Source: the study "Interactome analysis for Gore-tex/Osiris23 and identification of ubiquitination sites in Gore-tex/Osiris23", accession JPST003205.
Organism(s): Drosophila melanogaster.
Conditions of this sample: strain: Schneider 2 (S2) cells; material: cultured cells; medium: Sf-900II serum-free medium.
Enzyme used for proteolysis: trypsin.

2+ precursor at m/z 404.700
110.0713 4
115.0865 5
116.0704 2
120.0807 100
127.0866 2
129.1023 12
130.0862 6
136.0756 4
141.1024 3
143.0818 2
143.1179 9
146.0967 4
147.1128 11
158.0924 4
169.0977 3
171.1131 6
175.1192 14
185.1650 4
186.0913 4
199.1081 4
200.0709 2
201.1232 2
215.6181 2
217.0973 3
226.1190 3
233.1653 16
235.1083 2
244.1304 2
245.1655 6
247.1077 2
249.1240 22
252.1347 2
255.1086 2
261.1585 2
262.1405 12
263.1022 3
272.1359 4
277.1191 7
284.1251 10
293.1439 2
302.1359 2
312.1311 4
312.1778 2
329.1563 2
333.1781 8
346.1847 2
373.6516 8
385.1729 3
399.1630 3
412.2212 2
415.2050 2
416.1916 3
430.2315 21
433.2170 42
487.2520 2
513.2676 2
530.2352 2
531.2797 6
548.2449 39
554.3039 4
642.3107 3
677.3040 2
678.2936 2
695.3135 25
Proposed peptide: IFDSGNR (confidence 0.99)
Modifications: none
Elemental formula: C34H53N11O12
Monoisotopic mass: 807.3875 Da
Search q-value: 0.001
Source protein: Nuclear RNA export factor 1 (sbr, Q9U1H9)
Location: 386-392
Species: Drosophila melanogaster
Order not fixed by the main ion series: G5-N6
Peak assignments: 175.1192 y1 | 346.1847 y3 | 433.2170 y4 | 548.2449 y5 | 695.3135 y6 | 261.1585 b2 | 158.0924 y1-NH3 | 272.1359 y2-NH3 | 329.1563 y3-NH3 | 415.2050 y4-H2O | 416.1916 y4-NH3 | 530.2352 y5-H2O | 677.3040 y6-H2O | 678.2936 y6-NH3 | 233.1653 a2 | 235.1083 internal-FD-CO | 263.1022 internal-FD | 120.0807 imm. F